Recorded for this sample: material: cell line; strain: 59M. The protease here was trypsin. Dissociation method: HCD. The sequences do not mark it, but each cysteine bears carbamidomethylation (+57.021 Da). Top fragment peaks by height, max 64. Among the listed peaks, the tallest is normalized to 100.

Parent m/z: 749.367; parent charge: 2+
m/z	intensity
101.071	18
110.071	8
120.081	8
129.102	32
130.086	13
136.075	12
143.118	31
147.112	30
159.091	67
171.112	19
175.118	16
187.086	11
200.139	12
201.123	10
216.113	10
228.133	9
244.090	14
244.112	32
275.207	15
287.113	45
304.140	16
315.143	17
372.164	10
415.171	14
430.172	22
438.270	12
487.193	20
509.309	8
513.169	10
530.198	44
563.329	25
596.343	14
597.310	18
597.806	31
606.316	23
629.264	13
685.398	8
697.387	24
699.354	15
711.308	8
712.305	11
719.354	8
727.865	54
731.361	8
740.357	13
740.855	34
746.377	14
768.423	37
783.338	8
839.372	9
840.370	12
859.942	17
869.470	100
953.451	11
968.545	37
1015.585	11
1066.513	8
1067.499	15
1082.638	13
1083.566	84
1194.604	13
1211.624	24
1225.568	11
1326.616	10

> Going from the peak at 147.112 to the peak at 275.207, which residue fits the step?
The residue matching the gap of 128.095 is lysine (K), residue mass 128.095.

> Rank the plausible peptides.
(+43.01)-GWQDVTATSAYKK
Reliability: secure

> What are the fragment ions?
147.11 y1+ | 275.21 y2+ | 438.27 y3+ | 509.31 y4+ | 596.34 y5+ | 697.39 y6+ | 768.42 y7+ | 869.47 y8+ | 968.55 y9+ | 1083.57 y10+ | 1211.62 y11+ | 606.32 y11++ | 699.35 y12++ | 287.11 b2+ | 415.17 b3+ | 530.20 b4+ | 629.26 b5+ | 129.10 y1-H2O+ | 130.09 y1-NH3+ | 1194.60 y11-NH3+ | 597.31 y11-H2O++ | 597.81 y11-NH3++ | 513.17 b4-NH3+ | 712.31 b6-H2O+ | 783.34 b7-H2O+ | 740.36 precursor-H2O++ | 740.86 precursor-NH3++ | 201.12 int. VT | 315.14 int. WQ | 430.17 int. WQD | 101.07 imm(Q) | 136.08 imm(Y) | 159.09 imm(W)

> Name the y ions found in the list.
y1, y2, y3, y4, y5, y6, y7, y8, y9, y10, y11 and y12.

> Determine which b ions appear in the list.
b2, b3, b4 and b5.